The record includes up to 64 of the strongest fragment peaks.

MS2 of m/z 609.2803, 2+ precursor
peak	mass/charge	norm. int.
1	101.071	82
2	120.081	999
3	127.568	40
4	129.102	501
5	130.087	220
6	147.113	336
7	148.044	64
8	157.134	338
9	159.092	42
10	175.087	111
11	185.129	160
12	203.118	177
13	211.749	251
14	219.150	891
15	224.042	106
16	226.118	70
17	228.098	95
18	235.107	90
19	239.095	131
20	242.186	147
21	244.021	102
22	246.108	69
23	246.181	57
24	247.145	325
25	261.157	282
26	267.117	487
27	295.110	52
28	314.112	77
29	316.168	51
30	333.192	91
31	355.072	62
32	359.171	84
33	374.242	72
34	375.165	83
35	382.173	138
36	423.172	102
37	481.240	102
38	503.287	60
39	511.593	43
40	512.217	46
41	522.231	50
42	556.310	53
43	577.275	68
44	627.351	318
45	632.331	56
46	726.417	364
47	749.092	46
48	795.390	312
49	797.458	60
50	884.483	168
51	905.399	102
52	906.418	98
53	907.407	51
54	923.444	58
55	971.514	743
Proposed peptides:
1. M(+15.99)FQYEELNK (very high)
Molecular formula: C54H80N12O18S
Intensity explained: 39%
Backbone bonds with an ion: 7 of 8
Protein: Benzaldehyde dehydrogenase YfmT (yfmT, O06478)
Species: Bacillus subtilis
Precursor neutral mass: 1216.546 Da
Explained peaks: {"y1": 147.11, "y2": 261.16, "y3": 374.24, "y4": 503.29, "y5": 632.33, "y6": 795.39, "y7": 923.44, "b2": 295.11, "b3": 423.17, "y1-H2O": 129.10, "y1-NH3": 130.09, "y7-NH3": 906.42, "b3-CH4SO": 359.17, "a2": 267.12, "imm. Q": 101.07, "imm. F": 120.08}

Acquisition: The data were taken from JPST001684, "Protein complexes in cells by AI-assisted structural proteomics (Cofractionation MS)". The biological source of the sample is Bacillus subtilis subsp. subtilis str. 168. Conditions of this sample: strain: 168. Proteolysis was carried out with trypsin. Instrument used: Q Exactive.